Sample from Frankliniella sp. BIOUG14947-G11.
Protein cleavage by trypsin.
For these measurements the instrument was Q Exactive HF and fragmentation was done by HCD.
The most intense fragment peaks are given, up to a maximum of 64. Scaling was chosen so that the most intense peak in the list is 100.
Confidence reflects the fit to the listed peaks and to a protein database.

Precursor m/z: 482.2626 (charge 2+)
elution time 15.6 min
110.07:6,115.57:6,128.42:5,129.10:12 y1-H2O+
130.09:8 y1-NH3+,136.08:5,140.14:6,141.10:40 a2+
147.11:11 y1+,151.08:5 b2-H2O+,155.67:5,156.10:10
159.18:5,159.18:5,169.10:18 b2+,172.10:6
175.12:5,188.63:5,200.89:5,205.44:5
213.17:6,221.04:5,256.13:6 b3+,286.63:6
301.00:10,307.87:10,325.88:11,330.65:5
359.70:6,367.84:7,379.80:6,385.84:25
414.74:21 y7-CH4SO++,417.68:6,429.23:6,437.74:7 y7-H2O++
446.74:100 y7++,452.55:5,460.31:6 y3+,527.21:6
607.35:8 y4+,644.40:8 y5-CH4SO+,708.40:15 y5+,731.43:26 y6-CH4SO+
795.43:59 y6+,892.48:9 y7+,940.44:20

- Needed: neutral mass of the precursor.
  Taking the proton mass 1.00728 off the m/z and then multiplying by 2 gives 962.511 Da.

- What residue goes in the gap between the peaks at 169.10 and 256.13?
  Measured gap 87.03 versus residue mass 87.03: a match to serine (S).

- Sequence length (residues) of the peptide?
  8 residues in total.

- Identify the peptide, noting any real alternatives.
  1) APSTM[+15.9949]K[+72.0211]IK (90%)